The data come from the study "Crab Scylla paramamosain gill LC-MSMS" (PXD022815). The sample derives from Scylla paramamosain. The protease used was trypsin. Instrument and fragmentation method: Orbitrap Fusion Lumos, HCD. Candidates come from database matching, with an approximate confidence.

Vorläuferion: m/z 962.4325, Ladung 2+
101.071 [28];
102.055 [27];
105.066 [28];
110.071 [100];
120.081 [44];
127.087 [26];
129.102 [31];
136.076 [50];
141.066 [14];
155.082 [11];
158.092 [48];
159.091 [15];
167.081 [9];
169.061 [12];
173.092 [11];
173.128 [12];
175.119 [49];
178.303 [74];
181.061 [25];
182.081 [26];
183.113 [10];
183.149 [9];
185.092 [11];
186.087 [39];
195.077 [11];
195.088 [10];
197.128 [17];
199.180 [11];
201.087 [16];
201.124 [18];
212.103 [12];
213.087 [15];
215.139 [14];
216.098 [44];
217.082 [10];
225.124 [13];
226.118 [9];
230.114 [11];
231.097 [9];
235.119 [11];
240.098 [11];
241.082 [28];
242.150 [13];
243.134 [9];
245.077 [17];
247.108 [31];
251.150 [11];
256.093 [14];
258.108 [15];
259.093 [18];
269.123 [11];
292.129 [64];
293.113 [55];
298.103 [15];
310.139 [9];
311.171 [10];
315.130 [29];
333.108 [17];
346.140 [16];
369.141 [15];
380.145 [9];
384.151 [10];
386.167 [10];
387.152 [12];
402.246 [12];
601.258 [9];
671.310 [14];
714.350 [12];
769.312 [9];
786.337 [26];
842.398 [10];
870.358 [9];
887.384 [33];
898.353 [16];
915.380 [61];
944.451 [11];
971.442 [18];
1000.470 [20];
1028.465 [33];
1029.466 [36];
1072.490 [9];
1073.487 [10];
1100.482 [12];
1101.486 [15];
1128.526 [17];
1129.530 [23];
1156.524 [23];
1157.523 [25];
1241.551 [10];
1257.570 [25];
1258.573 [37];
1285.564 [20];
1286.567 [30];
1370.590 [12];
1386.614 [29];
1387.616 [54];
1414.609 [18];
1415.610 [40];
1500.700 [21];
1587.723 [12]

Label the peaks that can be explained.
182.081  y1 +Y
310.139  y2 +Q
186.087  b2 +NA
315.130  b3 +E
386.167  b4 +A
671.310  b6 +ER
786.337  b7 +D
915.380  b8 +E
1028.465  b9 +L
1156.524  b10 +Q
1285.564  b11 +E
1414.609  b12 +E
292.129  y2-H2O
293.113  y2-NH3
380.145  y3-NH3
169.061  b2-NH3
298.103  b3-NH3
369.141  b4-NH3
769.312  b7-NH3
898.353  b8-NH3
158.092  a2
887.384  a8
1000.470  a9
1128.526  a10
1257.570  a11
1386.614  a12
387.152  int(QEE)
101.071  immonium Q
102.055  immonium E
136.076  immonium Y
1029.466  b9 isotope
1129.530  a10 isotope
1157.523  b10 isotope
1258.573  a11 isotope
1286.567  b11 isotope

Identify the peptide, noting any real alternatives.
NAEAERDELQEELSQY
P(correct): 0.99

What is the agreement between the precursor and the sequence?
Error in ppm: +0.6 (calculated m/z 962.4320).

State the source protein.
Myosin motor domain-containing protein (O3P69_018921, A0AAW0SHC1), residues 1365 to 1380.

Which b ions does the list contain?
b2, b3, b4, b6, b7, b8, b9, b10, b11 and b12.